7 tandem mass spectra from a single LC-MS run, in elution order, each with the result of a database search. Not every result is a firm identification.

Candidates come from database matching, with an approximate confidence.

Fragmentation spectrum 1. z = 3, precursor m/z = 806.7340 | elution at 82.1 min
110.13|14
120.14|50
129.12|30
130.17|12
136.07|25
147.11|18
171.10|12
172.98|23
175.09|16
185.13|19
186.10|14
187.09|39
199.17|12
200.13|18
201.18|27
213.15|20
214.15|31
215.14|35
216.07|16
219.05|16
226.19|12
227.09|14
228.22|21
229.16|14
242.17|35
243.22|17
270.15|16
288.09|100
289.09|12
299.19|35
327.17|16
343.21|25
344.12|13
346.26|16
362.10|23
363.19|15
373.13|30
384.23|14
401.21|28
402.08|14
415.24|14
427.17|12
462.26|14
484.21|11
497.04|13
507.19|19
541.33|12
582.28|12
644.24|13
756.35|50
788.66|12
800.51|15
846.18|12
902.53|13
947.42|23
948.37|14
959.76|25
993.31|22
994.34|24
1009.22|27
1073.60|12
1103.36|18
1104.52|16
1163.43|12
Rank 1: DGDIVNIDVTVIKDEFHGDTSK as its M+1 isotope
How sure: 99%
Lower-ranked matches: nothing close
Labelled peaks:
110.13|14 = imm. H
120.14|50 = imm. F
129.12|30 = y1-H2O+
130.17|12 = ?
136.07|25 = ?
147.11|18 = y1+
171.10|12 = ?
172.98|23 = b2+
175.09|16 = ?
185.13|19 = ?
186.10|14 = ?
187.09|39 = ?
199.17|12 = ?
200.13|18 = ?
201.18|27 = ?
213.15|20 = ?
214.15|31 = ?
215.14|35 = ?
216.07|16 = ?
219.05|16 = ?
226.19|12 = ?
227.09|14 = ?
228.22|21 = ?
229.16|14 = ?
242.17|35 = ?
243.22|17 = ?
270.15|16 = b3-H2O+
288.09|100 = b3+
289.09|12 = ?
299.19|35 = ?
327.17|16 = ?
343.21|25 = ?
344.12|13 = ?
346.26|16 = ?
362.10|23 = ?
363.19|15 = ?
373.13|30 = a4+
384.23|14 = ?
401.21|28 = b4+
402.08|14 = ?
415.24|14 = ?
427.17|12 = ?
462.26|14 = ?
484.21|11 = ?
497.04|13 = ?
507.19|19 = y5+
541.33|12 = ?
582.28|12 = y10++
644.24|13 = y6+
756.35|50 = ?
788.66|12 = y14++
800.51|15 = precursor-H2O+++
846.18|12 = y15++
902.53|13 = y16++
947.42|23 = ?
948.37|14 = ?
959.76|25 = y17++
993.31|22 = ?
994.34|24 = ?
1009.22|27 = y18++
1073.60|12 = ?
1103.36|18 = ?
1104.52|16 = ?
1163.43|12 = y10+

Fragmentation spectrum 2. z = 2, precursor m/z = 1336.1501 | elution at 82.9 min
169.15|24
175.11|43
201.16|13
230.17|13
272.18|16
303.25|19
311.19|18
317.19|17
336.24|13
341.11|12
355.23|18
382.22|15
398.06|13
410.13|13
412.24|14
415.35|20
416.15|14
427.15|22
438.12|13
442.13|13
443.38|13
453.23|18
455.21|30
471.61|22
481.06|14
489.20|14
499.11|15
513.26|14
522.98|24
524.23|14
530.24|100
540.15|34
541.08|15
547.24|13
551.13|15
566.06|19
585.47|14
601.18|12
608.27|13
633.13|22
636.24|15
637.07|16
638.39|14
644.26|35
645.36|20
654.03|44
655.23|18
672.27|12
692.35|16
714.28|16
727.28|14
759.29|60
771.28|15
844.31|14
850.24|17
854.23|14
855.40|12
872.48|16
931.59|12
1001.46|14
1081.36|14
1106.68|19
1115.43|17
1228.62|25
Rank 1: NANDGISIAQTTEGALNEINN(deam)NLQR
How sure: 70%
Lower-ranked matches: NANDGISIAQTTEGALNEIN(deam)NNLQR, probability 20%; NANDGISIAQTTEGALNEINNN(deam)LQR, probability 10%
Too few site-determining ions to place the modification firmly.
Labelled peaks for the leading candidate:
169.15|24 = b2-NH3+
175.11|43 = y1+
201.16|13 = ?
230.17|13 = ?
272.18|16 = a3+
303.25|19 = y2+
311.19|18 = ?
317.19|17 = ?
336.24|13 = ?
341.11|12 = ?
355.23|18 = ?
382.22|15 = ?
398.06|13 = b4-NH3+
410.13|13 = ?
412.24|14 = ?
415.35|20 = b4+
416.15|14 = ?
427.15|22 = ?
438.12|13 = ?
442.13|13 = ?
443.38|13 = ?
453.23|18 = ?
455.21|30 = b5-NH3+
471.61|22 = ?
481.06|14 = ?
489.20|14 = ?
499.11|15 = ?
513.26|14 = y4-NH3+
522.98|24 = ?
524.23|14 = ?
530.24|100 = y4+
540.15|34 = ?
541.08|15 = ?
547.24|13 = ?
551.13|15 = ?
566.06|19 = ?
585.47|14 = b6+
601.18|12 = ?
608.27|13 = ?
633.13|22 = ?
636.24|15 = ?
637.07|16 = ?
638.39|14 = ?
644.26|35 = a7+
645.36|20 = ?
654.03|44 = ?
655.23|18 = ?
672.27|12 = b7+
692.35|16 = ?
714.28|16 = ?
727.28|14 = ?
759.29|60 = y6+
771.28|15 = ?
844.31|14 = ?
850.24|17 = ?
854.23|14 = ?
855.40|12 = ?
872.48|16 = y7+
931.59|12 = ?
1001.46|14 = y8+
1081.36|14 = ?
1106.68|19 = ?
1115.43|17 = y9+
1228.62|25 = y10+

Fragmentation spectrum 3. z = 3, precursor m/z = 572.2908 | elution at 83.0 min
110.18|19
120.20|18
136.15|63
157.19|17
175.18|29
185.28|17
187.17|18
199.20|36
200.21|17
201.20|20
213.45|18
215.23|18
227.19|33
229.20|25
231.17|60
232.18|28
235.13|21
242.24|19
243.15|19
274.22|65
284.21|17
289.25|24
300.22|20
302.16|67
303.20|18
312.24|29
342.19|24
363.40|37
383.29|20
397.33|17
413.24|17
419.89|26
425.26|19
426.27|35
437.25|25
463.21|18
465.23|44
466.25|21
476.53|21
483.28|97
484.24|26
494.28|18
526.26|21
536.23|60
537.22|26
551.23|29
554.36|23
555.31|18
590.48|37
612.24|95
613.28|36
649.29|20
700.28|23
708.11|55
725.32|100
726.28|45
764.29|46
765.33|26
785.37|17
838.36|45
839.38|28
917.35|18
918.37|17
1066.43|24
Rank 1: (ac)-MGAYAIDLLLEGHGGR
How sure: 90%
Lower-ranked matches: nothing close
Labelled peaks:
110.18|19 = imm. H
120.20|18 = ?
136.15|63 = imm. Y
157.19|17 = y1-H2O+
175.18|29 = y1+
185.28|17 = ?
187.17|18 = ?
199.20|36 = ?
200.21|17 = ?
201.20|20 = ?
213.45|18 = ?
215.23|18 = ?
227.19|33 = ?
229.20|25 = ?
231.17|60 = b2+
232.18|28 = y2+
235.13|21 = ?
242.24|19 = y5++
243.15|19 = ?
274.22|65 = a3+
284.21|17 = b3-H2O+
289.25|24 = y3+
300.22|20 = ?
302.16|67 = b3+
303.20|18 = ?
312.24|29 = ?
342.19|24 = ?
363.40|37 = y7++
383.29|20 = ?
397.33|17 = ?
413.24|17 = ?
419.89|26 = y8++
425.26|19 = ?
426.27|35 = y4+
437.25|25 = a4+
463.21|18 = ?
465.23|44 = b4+
466.25|21 = ?
476.53|21 = y9++
483.28|97 = y5+
484.24|26 = y5+ isotope
494.28|18 = ?
526.26|21 = ?
536.23|60 = b5+
537.22|26 = b5+ isotope
551.23|29 = ?
554.36|23 = ?
555.31|18 = ?
590.48|37 = y11++
612.24|95 = y6+
613.28|36 = y6+ isotope
649.29|20 = b6+
700.28|23 = ?
708.11|55 = ?
725.32|100 = y7+
726.28|45 = y7+ isotope
764.29|46 = b7+
765.33|26 = b7+ isotope
785.37|17 = ?
838.36|45 = y8+
839.38|28 = y8+ isotope
917.35|18 = ?
918.37|17 = ?
1066.43|24 = ?

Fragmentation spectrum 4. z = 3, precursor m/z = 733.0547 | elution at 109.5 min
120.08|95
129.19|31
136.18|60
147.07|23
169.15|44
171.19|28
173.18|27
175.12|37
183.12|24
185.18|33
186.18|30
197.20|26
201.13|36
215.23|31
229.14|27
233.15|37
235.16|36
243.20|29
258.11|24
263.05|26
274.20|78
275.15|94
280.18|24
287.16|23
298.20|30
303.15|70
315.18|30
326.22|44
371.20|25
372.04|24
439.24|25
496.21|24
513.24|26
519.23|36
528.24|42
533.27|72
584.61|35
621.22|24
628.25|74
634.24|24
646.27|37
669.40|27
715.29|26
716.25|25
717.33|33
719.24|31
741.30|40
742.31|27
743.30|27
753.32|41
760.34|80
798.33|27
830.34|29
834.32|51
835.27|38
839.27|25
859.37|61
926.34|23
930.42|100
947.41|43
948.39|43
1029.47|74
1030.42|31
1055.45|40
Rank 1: (+26)-EFPIDLGQEIVAVNLGSDVR
How sure: 85%
Lower-ranked matches: nothing close
Labelled peaks:
120.08|95 = imm. F
129.19|31 = ?
136.18|60 = ?
147.07|23 = ?
169.15|44 = ?
171.19|28 = ?
173.18|27 = ?
175.12|37 = y1+
183.12|24 = ?
185.18|33 = ?
186.18|30 = ?
197.20|26 = ?
201.13|36 = ?
215.23|31 = ?
229.14|27 = ?
233.15|37 = ?
235.16|36 = ?
243.20|29 = ?
258.11|24 = ?
263.05|26 = ?
274.20|78 = y2+
275.15|94 = a2+
280.18|24 = ?
287.16|23 = ?
298.20|30 = ?
303.15|70 = b2+
315.18|30 = ?
326.22|44 = ?
371.20|25 = y3-H2O+ or b6++
372.04|24 = ?
439.24|25 = ?
496.21|24 = ?
513.24|26 = b4+
519.23|36 = ?
528.24|42 = ?
533.27|72 = y5+
584.61|35 = b10++
621.22|24 = ?
628.25|74 = b5+
634.24|24 = b11++
646.27|37 = y6+
669.40|27 = ?
715.29|26 = ?
716.25|25 = ?
717.33|33 = ?
719.24|31 = b13++
741.30|40 = b6+
742.31|27 = ?
743.30|27 = ?
753.32|41 = ?
760.34|80 = y7+
798.33|27 = b7+
830.34|29 = ?
834.32|51 = ?
835.27|38 = ?
839.27|25 = ?
859.37|61 = y8+
926.34|23 = b8+
930.42|100 = y9+
947.41|43 = ?
948.39|43 = ?
1029.47|74 = y10+
1030.42|31 = y10+ isotope
1055.45|40 = b9+

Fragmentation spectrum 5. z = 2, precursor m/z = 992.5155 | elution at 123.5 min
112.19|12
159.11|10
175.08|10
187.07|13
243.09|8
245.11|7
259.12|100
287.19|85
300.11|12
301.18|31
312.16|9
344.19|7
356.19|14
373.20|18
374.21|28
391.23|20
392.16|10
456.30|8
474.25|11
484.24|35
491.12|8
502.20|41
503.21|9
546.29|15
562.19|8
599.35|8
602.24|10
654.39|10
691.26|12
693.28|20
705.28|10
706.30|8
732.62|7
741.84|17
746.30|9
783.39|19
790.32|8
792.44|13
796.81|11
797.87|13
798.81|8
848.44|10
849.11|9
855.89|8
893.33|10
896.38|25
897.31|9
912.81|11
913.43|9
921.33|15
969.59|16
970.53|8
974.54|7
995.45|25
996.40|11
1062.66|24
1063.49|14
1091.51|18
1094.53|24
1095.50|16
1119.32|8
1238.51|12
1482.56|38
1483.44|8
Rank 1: (+26)-FLSQPFFVAEVFTGSPGK
How sure: 90%
Lower-ranked matches: nothing close
Labelled peaks:
112.19|12 = ?
159.11|10 = ?
175.08|10 = ?
187.07|13 = y2-NH3+
243.09|8 = ?
245.11|7 = ?
259.12|100 = a2+
287.19|85 = b2+
300.11|12 = ?
301.18|31 = y3+
312.16|9 = ?
344.19|7 = ?
356.19|14 = b3-H2O+
373.20|18 = ?
374.21|28 = b3+
391.23|20 = ?
392.16|10 = ?
456.30|8 = ?
474.25|11 = a4+
484.24|35 = b4-H2O+
491.12|8 = ?
502.20|41 = b4+
503.21|9 = b4+ isotope
546.29|15 = y6+
562.19|8 = ?
599.35|8 = b5+
602.24|10 = ?
654.39|10 = ?
691.26|12 = ?
693.28|20 = y7+
705.28|10 = ?
706.30|8 = ?
732.62|7 = ?
741.84|17 = y14++
746.30|9 = b6+
783.39|19 = ?
790.32|8 = ?
792.44|13 = y8+
796.81|11 = ?
797.87|13 = ?
798.81|8 = ?
848.44|10 = ?
849.11|9 = ?
855.89|8 = ?
893.33|10 = b7+
896.38|25 = ?
897.31|9 = ?
912.81|11 = ?
913.43|9 = ?
921.33|15 = y9+
969.59|16 = ?
970.53|8 = ?
974.54|7 = ?
995.45|25 = ?
996.40|11 = ?
1062.66|24 = ?
1063.49|14 = ?
1091.51|18 = y11+
1094.53|24 = ?
1095.50|16 = ?
1119.32|8 = ?
1238.51|12 = y12+
1482.56|38 = y14+
1483.44|8 = y14+ isotope

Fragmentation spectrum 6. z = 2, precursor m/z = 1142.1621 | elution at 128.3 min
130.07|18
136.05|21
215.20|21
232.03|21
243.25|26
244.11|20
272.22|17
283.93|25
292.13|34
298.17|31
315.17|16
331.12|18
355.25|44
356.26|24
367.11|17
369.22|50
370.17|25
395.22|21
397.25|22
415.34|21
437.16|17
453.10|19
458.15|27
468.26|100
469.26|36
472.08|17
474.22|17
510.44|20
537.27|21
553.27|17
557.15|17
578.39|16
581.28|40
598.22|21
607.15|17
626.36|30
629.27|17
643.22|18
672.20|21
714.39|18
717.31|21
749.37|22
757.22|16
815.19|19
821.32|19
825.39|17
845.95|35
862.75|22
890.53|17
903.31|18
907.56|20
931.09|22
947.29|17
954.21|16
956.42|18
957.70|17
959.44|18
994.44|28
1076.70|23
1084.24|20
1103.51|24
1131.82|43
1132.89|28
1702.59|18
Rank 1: ILAAVIPALLAAATANAAEIYNK as its M+1 isotope
How sure: 40%
Lower-ranked matches: nothing close
Labelled peaks:
130.07|18 = y1-NH3+
136.05|21 = imm. Y
215.20|21 = ?
232.03|21 = ?
243.25|26 = ?
244.11|20 = ?
272.22|17 = ?
283.93|25 = ?
292.13|34 = ?
298.17|31 = b3+
315.17|16 = ?
331.12|18 = ?
355.25|44 = ?
356.26|24 = ?
367.11|17 = ?
369.22|50 = b4+
370.17|25 = ?
395.22|21 = ?
397.25|22 = ?
415.34|21 = ?
437.16|17 = ?
453.10|19 = ?
458.15|27 = ?
468.26|100 = b5+
469.26|36 = b5+ isotope
472.08|17 = ?
474.22|17 = ?
510.44|20 = ?
537.27|21 = y4+
553.27|17 = a6+
557.15|17 = ?
578.39|16 = ?
581.28|40 = b6+
598.22|21 = ?
607.15|17 = ?
626.36|30 = ?
629.27|17 = ?
643.22|18 = ?
672.20|21 = ?
714.39|18 = ?
717.31|21 = ?
749.37|22 = b8+
757.22|16 = ?
815.19|19 = ?
821.32|19 = ?
825.39|17 = ?
845.95|35 = ?
862.75|22 = ?
890.53|17 = ?
903.31|18 = ?
907.56|20 = ?
931.09|22 = ?
947.29|17 = ?
954.21|16 = ?
956.42|18 = ?
957.70|17 = b10-H2O+ or y19++
959.44|18 = ?
994.44|28 = ?
1076.70|23 = ?
1084.24|20 = ?
1103.51|24 = ?
1131.82|43 = ?
1132.89|28 = ?
1702.59|18 = ?

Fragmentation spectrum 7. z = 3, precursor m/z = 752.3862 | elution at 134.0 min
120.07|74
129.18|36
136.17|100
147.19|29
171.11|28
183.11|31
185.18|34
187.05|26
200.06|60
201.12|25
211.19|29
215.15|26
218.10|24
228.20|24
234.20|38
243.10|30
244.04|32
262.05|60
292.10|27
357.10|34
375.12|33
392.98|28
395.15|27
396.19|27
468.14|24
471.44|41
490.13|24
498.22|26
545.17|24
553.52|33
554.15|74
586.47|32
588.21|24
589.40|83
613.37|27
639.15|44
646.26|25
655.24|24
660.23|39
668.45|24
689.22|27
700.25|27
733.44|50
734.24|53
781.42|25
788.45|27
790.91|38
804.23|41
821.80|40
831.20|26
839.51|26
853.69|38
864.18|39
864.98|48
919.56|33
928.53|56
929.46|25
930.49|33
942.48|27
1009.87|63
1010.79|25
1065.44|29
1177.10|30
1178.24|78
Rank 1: no reliable match

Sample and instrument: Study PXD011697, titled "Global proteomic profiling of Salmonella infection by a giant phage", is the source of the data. The sample derives from Salmonella phage SPN3US. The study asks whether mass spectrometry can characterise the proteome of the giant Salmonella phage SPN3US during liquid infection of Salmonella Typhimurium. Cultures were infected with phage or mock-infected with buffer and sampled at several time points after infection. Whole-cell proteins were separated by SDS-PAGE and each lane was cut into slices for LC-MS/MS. Sample details: material: cells; medium: M9CA medium with glucose. For digestion, trypsin was used. Tandem mass spectra were obtained on Orbitrap Fusion Lumos. Fragment masses are of low resolution, good to about 0.5 m/z.